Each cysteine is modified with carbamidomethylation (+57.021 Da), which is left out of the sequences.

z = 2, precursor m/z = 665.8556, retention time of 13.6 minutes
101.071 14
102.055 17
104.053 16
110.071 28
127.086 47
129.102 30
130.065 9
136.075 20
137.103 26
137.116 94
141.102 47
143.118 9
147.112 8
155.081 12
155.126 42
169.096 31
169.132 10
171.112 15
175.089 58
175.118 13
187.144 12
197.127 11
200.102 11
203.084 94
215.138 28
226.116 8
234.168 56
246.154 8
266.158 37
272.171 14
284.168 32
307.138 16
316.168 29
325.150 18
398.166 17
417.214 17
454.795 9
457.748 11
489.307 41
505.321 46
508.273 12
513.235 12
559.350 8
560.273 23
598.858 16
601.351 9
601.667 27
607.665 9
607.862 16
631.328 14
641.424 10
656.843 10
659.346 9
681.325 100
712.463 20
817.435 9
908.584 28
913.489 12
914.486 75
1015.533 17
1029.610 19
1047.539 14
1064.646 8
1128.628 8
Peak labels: {"y_1 +K[Label:13C(6)15N(2)]": 155.126, "y_2 +E": 284.168, "y_5 +GGD": 513.235, "y_7 +PA": 681.325, "y_8 +K[Label:13C(6)15N(2)]": 817.435, "y_9 +P": 914.486, "y_9²⁺": 457.748, "y_10 +T": 1015.533, "y_10²⁺": 508.273, "y_11 +L": 1128.628, "b_2 +AM": 203.084, "b_3 +L": 316.168, "b_4 +T": 417.214, "b_11": 1047.539, "y_1-H2O": 137.116, "y_2-H2O": 266.158, "a_2": 175.089, "p-H2O²⁺": 656.843, "int(PAG)": 226.116, "int(PAGGD)": 398.166, "imm E": 102.055, "imm M": 104.053}
Possible sequences:
1. AMLTPK[Label:13C(6)15N(2)]PAGGDEK[Label:13C(6)15N(2)] (prob. 99%)
Mods: a heavy SILAC label on K6 and a heavy SILAC label on K13; Precursor error: +2.5 ppm; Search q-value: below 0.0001; Protein's organism: Homo sapiens; Measured neutral mass: 1329.697 Da

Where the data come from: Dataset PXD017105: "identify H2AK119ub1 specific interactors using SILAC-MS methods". Sampled organism(s): Homo sapiens. The proteins underwent trypsin digestion. Acquisition details: instrument Q Exactive, fragmentation HCD.